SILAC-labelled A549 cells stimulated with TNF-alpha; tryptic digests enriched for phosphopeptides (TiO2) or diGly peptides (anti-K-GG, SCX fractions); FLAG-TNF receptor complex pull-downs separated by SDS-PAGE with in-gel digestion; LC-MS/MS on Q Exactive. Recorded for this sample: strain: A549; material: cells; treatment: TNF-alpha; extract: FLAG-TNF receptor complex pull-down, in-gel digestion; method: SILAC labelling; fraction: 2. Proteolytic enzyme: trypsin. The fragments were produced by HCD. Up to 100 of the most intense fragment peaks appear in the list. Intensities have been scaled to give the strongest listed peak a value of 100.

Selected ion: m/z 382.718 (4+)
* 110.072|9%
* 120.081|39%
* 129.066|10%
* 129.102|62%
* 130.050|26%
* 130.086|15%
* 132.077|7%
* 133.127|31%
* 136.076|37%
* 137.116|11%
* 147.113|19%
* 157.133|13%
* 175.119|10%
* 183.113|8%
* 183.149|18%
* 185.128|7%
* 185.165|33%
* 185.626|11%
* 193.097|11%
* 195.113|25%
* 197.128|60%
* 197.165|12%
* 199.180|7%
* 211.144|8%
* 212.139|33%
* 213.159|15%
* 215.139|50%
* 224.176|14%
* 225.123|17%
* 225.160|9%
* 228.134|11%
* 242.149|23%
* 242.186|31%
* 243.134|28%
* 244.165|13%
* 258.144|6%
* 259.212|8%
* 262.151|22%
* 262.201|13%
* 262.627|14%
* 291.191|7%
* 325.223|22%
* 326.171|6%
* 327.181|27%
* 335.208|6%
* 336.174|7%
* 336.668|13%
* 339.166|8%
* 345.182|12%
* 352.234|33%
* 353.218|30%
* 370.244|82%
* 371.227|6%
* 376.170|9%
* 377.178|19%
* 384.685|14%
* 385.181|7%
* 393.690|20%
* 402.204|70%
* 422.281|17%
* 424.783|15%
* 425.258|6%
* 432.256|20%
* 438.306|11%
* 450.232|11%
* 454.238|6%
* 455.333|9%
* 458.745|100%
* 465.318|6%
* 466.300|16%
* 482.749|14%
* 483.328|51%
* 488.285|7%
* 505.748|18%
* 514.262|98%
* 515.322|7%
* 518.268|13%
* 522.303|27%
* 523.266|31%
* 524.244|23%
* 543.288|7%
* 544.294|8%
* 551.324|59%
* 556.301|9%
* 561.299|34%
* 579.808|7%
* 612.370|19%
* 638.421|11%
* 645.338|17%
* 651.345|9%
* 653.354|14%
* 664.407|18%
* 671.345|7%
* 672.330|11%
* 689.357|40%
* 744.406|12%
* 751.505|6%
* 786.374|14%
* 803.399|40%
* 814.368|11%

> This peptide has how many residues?
Peptide length = 12 residues.

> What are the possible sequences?
KLQLELNQEREK [confident]

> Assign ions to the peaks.
129.102  y1-H2O
130.086  y1-NH3
147.113  y1
185.626  b3++
215.139  internal LE-CO
224.176  b2-H2O
225.123  internal LE-H2O
225.160  b2-NH3
228.134  internal LN
242.149  internal LQ
242.186  b2
243.134  internal LE
258.144  y2-H2O
336.174  y5-H2O++
336.668  y5-NH3++
345.182  y5++
352.234  b3-H2O
353.218  b3-NH3
370.244  b3
393.690  y6-NH3++
402.204  y6++
432.256  y3
450.232  y7-NH3++
455.333  a4
458.745  y7++
465.318  b4-H2O
466.300  b4-NH3
483.328  b4
514.262  y8-H2O++
523.266  y8++
543.288  y4-H2O
561.299  y4
579.808  y9++
612.370  b5
671.345  y5-H2O
672.330  y5-NH3
689.357  y5
786.374  y6-NH3
803.399  y6

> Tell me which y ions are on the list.
y1, y3, y4, y5, y6, y7, y8 and y9.

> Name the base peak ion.
The peak at m/z 458.745 comes from y7++, that is, the last 7 residues (LNQEREK), charge 2+.

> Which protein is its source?
Rho-associated protein kinase 1 (ROCK1, Q13464), residues 1036 to 1047.